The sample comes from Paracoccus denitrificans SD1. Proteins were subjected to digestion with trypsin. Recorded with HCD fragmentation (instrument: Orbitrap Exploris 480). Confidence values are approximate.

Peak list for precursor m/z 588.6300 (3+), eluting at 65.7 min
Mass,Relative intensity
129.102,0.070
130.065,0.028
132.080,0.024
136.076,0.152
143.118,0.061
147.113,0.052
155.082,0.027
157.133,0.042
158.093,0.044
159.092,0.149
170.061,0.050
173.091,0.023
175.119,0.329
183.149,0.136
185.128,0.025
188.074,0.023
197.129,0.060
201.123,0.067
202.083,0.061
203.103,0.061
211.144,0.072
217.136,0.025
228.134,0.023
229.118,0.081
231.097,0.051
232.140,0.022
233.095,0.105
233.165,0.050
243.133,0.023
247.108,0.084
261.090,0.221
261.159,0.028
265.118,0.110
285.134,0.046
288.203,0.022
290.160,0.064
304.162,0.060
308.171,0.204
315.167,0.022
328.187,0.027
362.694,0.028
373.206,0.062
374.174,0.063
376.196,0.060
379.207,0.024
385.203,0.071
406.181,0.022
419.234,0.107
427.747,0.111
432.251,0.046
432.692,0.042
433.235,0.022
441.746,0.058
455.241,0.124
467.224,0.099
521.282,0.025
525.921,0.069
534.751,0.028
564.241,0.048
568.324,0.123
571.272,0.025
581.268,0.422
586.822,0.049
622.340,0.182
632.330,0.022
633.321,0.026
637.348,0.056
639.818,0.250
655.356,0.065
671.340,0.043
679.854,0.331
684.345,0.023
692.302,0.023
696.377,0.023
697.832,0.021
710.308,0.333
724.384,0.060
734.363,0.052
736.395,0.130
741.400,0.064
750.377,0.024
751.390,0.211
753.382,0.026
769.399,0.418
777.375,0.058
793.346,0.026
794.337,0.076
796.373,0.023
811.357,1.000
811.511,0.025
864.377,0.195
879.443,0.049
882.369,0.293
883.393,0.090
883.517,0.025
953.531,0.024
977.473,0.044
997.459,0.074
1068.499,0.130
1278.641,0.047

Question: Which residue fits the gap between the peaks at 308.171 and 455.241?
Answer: They sit 147.070 apart, and that matches phenylalanine (F) (residue mass 147.068).

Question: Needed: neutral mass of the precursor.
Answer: The value is 1762.868 Da, the product of (m/z − 1.00728) and 3.

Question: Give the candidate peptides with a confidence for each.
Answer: GLHFLSNLATENYER, almost certain

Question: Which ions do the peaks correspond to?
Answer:
136.076	immonium Y
143.118	a2
155.082	int AT-H2O
157.133	int LA-CO
158.093	y1-NH3
173.091	int AT
175.119	y1
185.128	int LA
201.123	int LS
202.083	int SN
203.103	int TE-CO
228.134	int NL
231.097	int TE
233.165	int FL-CO
261.159	int FL
285.134	int HF
290.160	b3-H2O
304.162	y2
308.171	b3
315.167	int LSN
376.196	b7-H2O 2+
385.203	b7 2+
406.181	y6 2+
432.692	y7-H2O 2+
433.235	b8-NH3 2+
441.746	b8 2+
455.241	b4
467.224	y3
564.241	y4-NH3
568.324	b5
581.268	y4
637.348	b6-H2O
655.356	b6
692.302	y5-H2O
710.308	y5
741.400	a7
751.390	b7-H2O
769.399	b7
793.346	y6-H2O
794.337	y6-NH3
811.357	y6
864.377	y7-H2O
977.473	y8-H2O
Probably co-isolated: MEIIPLAGYTEDEKR [z=3] - b2 261.090, b3 374.174, y6 777.375, y8 997.459, y9 1068.499, y11 1278.641